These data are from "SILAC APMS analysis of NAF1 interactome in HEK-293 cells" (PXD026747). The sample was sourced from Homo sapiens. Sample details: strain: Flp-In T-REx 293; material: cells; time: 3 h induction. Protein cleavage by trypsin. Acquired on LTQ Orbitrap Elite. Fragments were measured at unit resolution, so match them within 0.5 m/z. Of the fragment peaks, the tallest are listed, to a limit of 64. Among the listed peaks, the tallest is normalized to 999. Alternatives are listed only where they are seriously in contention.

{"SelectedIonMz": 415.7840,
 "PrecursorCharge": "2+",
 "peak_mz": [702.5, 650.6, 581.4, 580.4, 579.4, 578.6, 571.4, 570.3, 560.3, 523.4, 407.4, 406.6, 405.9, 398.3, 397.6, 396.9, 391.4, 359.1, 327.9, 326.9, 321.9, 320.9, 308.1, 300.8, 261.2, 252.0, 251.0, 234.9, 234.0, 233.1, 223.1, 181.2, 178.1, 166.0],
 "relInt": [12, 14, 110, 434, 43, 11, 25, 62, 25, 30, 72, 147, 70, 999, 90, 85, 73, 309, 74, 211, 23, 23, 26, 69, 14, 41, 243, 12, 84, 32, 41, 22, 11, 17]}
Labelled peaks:
181.2  y1
391.4  y3
523.4  y4
580.4  y5
359.1  y6(2+)
251.0  b2
308.1  b3
233.1  b2-H2O
223.1  a2
406.6  p-H2O(2+)
581.4  y5 isotope
Candidate peptides:
#1 LHGK(+4)PIR(+6)	near certain
PTMs: a SILAC label on K4 and a heavy SILAC label on R7; Formula: C31[13C]6H61[2H]4N13O8; Calculated mass: 829.5531 Da; Error: +0.4 ppm; Matched intensity: 41%; Bonds covered: 5 of 6; Precursor neutral mass: 829.553 Da; Residues whose order the peaks leave open: P5-I6